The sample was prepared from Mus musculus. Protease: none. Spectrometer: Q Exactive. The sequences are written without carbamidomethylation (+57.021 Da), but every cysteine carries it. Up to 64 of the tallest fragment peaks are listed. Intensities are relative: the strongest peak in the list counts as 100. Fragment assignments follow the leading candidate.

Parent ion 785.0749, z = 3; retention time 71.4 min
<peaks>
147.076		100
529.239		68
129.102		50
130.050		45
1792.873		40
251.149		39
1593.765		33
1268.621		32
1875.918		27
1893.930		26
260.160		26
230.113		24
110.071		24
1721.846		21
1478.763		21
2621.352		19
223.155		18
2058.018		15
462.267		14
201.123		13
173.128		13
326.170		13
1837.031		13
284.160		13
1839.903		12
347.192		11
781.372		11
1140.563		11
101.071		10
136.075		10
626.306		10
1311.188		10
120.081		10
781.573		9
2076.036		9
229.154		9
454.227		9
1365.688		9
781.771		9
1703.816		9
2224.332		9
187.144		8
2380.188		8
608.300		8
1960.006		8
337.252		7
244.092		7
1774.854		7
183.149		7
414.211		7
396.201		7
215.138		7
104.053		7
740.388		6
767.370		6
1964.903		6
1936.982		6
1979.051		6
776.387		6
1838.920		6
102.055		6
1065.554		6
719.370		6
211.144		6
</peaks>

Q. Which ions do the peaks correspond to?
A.
147.076	y1
260.160	y2
347.192	y3
251.149	b2
414.211	b3
529.239	b4
1140.563	b10
1268.621	b11
1365.688	b12
1478.763	b13
1721.846	b15
1792.873	b16
1893.930	b17
130.050	y1-NH3
396.201	b3-H2O
626.306	b11-NH3++
1703.816	b15-H2O
1774.854	b16-H2O
1875.918	b17-H2O
2076.036	b19-H2O
223.155	a2
173.128	int. IS-CO
183.149	int. PL-CO
187.144	int. TI-CO
201.123	int. IS
211.144	int. PL
215.138	int. TI
244.092	int. DQ
326.170	int. PLD
454.227	int. DQPL
101.071	Q immonium
110.071	H immonium
136.075	Y immonium

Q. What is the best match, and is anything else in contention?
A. HLYDPKLGTDQPLDQATISLQ
Conf.: 99%

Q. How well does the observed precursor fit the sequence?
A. With a calculated m/z of 785.0727, the error comes to +2.9 ppm.

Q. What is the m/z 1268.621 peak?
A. The peak at m/z 1268.621 belongs to b11, i.e. the first 11 residues (HLYDPKLGTDQ), charge 1+.